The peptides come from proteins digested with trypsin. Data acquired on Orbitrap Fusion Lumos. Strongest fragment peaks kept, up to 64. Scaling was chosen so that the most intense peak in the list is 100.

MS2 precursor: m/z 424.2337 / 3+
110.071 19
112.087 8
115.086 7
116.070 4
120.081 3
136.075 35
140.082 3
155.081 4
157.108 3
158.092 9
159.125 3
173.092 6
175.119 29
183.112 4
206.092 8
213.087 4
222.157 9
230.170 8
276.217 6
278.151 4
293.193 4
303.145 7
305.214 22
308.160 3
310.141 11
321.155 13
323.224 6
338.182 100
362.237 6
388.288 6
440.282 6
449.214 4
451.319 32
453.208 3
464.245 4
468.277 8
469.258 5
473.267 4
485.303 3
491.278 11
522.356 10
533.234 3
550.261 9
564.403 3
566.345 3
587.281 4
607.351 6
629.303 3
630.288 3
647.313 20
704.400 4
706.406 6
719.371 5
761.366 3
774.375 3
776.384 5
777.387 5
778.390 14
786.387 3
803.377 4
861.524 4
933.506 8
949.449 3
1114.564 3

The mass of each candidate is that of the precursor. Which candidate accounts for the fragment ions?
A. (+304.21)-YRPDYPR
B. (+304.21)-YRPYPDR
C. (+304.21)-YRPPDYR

(C)
Looking at matched b and y ions, we get 4 for A, 5 for B and 7 for C.

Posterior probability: 0.99
Peak annotations:
m/z 112.087: Imm-R-NH3
m/z 136.075: Imm-Y
m/z 157.108: y(1)-H2O
m/z 158.092: y(1)-NH3
m/z 175.119: y(1)
m/z 213.087: PD internal
m/z 305.214: cleaved tag
m/z 310.141: PPD internal
m/z 321.155: y(2)-NH3
m/z 338.182: y(2)
m/z 440.282: a(1)
m/z 453.208: y(3)
m/z 468.277: b(1)
m/z 533.234: y(4)-NH3
m/z 550.261: y(4)
m/z 607.351: b(2)-NH3
m/z 629.303: y(5)-H2O
m/z 630.288: y(5)-NH3
m/z 647.313: y(5)
m/z 704.400: b(3)-NH3
m/z 786.387: y(6)-NH3
m/z 933.506: b(5)